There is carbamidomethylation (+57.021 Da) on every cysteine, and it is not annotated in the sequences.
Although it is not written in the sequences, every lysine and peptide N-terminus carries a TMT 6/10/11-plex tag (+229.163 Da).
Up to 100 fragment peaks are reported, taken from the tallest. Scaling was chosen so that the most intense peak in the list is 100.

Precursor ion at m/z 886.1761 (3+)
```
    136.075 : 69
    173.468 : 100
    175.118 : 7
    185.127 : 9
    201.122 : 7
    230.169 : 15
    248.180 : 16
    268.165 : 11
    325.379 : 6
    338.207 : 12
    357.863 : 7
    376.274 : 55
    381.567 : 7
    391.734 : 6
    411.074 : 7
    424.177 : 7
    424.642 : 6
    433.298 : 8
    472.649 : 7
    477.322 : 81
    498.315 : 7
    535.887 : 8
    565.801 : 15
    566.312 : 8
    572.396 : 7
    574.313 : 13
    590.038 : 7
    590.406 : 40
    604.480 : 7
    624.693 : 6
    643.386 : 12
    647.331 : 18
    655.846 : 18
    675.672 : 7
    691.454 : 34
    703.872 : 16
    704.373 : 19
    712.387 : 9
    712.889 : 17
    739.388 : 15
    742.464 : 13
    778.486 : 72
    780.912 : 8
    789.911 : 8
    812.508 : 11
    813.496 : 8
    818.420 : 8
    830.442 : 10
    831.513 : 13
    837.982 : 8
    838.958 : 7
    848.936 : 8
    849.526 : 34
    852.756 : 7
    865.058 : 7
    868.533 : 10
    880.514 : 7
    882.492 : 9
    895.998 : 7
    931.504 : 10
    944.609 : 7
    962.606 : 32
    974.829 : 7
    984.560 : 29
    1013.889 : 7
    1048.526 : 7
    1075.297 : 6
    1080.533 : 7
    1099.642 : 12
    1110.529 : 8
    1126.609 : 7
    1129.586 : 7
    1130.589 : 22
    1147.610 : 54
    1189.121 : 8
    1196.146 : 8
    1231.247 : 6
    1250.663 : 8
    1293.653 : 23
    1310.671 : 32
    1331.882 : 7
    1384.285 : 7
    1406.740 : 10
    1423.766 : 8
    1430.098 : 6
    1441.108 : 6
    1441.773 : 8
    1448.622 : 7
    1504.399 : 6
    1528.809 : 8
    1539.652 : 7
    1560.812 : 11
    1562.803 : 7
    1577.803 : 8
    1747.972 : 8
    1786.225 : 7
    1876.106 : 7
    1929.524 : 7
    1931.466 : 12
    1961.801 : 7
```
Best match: QLILDGDYYLATVLASTLTK
Confidence: secure
Could also be: n/a
Modifications: only the fixed ones | Molecular formula: C117[13C]8H204N24[15N]2O36 | Theoretical neutral mass: 2655.5141 Da | Mass error: -2.9 ppm | Share of listed intensity explained: 46% | Protein match: Coatomer subunit beta (CTHT_0034860, G0S6G7) | Protein's organism: Chaetomium thermophilum | Measured neutral mass: 2655.506 Da
Ions assigned: 136.075 [imm Y], 185.127 [LA internal], 201.122 [TV internal], 230.169 [cleaved tag], 376.274 [y1], 477.322 [y2], 572.396 [y3-H2O], 590.406 [y3], 691.454 [y4], 778.486 [y5], 812.508 [b5], 831.513 [y6-H2O], 849.526 [y6], 962.606 [y7], 984.560 [b7], 1130.589 [b8-NH3], 1147.610 [b8], 1293.653 [b9-NH3], 1310.671 [b9], 1406.740 [b10-NH3], 1423.766 [b10]

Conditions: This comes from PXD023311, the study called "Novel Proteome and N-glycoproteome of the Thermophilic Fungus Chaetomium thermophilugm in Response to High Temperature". The sample material stems from Thermochaetoides thermophila. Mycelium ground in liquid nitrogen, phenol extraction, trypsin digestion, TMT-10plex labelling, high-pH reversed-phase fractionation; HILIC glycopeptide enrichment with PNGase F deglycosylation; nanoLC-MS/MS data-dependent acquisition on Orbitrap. The sample: strain: CGMCC 3.17990; material: mycelium; medium: CCM medium; time: 3 days growth; temperature: 30, 50 and 55 °C mixed in one TMT set; fraction: 5. Proteins were digested with trypsin. Note that the data were acquired on Q Exactive Plus with HCD fragmentation.